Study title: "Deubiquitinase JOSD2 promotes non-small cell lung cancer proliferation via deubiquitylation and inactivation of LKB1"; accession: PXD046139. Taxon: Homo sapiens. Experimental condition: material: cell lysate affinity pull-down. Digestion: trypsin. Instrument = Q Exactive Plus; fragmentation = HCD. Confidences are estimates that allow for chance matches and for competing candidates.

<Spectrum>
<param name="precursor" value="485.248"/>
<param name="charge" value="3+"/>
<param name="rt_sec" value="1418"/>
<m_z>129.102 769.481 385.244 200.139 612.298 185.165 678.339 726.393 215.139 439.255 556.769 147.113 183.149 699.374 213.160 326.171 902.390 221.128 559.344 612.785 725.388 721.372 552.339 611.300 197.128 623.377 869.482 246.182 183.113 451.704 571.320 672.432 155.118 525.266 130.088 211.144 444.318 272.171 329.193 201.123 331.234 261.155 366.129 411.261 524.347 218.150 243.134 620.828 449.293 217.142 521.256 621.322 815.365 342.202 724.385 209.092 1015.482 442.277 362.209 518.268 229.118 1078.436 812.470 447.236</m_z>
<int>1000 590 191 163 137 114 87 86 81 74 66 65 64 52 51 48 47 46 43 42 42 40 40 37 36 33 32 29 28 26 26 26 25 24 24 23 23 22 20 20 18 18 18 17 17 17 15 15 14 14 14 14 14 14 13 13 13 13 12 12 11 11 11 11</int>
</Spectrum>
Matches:
* LVEPISC(cam)HAWNK (99%)
Modifications: carbamidomethylation on C7
Formula: C65H100N18O18S
Theoretical neutral mass: 1452.7184 Da
Cleavages seen: 9 of 11
Organism: Homo sapiens
Neutral mass: 1452.722 Da
Order taken from the database: L1-V2, C7-H8
Peak labels: 129.102 -> y1-H2O | 130.088 -> y1-NH3 | 147.113 -> y1 | 185.165 -> a2 | 213.160 -> b2 | 261.155 -> y2 | 342.202 -> b3 | 411.261 -> a4 | 439.255 -> b4 | 447.236 -> y3 | 451.704 -> y7 2+ | 518.268 -> y4 | 524.347 -> a5 | 552.339 -> b5 | 556.769 -> y9 2+ | 612.785 -> y10-NH3 2+ | 815.365 -> y6 | 902.390 -> y7 | 1015.482 -> y8